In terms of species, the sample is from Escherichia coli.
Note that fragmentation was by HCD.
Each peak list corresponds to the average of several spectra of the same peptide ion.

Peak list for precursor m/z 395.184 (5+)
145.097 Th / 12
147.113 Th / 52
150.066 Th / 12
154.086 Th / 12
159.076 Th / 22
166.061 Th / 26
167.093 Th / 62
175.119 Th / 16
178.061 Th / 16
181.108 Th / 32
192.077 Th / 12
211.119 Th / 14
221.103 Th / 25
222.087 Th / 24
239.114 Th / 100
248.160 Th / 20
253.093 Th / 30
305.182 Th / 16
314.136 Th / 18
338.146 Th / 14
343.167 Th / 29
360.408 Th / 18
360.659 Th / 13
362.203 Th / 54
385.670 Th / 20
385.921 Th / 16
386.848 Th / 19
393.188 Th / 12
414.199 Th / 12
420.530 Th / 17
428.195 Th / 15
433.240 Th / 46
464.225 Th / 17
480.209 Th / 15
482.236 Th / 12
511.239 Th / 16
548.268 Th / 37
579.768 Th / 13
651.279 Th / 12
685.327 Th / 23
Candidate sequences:
1. THATAHAHEHGHHDAGGTK: secure
Mods: none | Chemical formula: C81H118N32O27 | Calculated mass: 1970.8844 Da | Share of listed intensity explained: 58% | Bonds covered: 11 of 18 | Organism: Escherichia coli | Residues whose order the peaks leave open: T1-H2, A3-A5, H6-A7, E9-H12
Peak assignments:
145.097 Th / 12 (?)
147.113 Th / 52 (y1)
150.066 Th / 12 (?)
154.086 Th / 12 (?)
159.076 Th / 22 (internal GT)
166.061 Th / 26 (?)
167.093 Th / 62 (?)
175.119 Th / 16 (?)
178.061 Th / 16 (?)
181.108 Th / 32 (?)
192.077 Th / 12 (?)
211.119 Th / 14 (a2)
221.103 Th / 25 (b2-H2O)
222.087 Th / 24 (?)
239.114 Th / 100 (b2)
248.160 Th / 20 (y2)
253.093 Th / 30 (internal HD)
305.182 Th / 16 (y3)
314.136 Th / 18 (?)
338.146 Th / 14 (internal AHE)
343.167 Th / 29 (y7(2+))
360.408 Th / 18 (?)
360.659 Th / 13 (?)
362.203 Th / 54 (y4)
385.670 Th / 20 (?)
385.921 Th / 16 (?)
386.848 Th / 19 (?)
393.188 Th / 12 (b4-H2O)
414.199 Th / 12 (b8(2+))
420.530 Th / 17 (?)
428.195 Th / 15 (y12(3+))
433.240 Th / 46 (y5)
464.225 Th / 17 (b5-H2O)
480.209 Th / 15 (?)
482.236 Th / 12 (b5)
511.239 Th / 16 (?)
548.268 Th / 37 (y6)
579.768 Th / 13 (?)
651.279 Th / 12 (?)
685.327 Th / 23 (y7)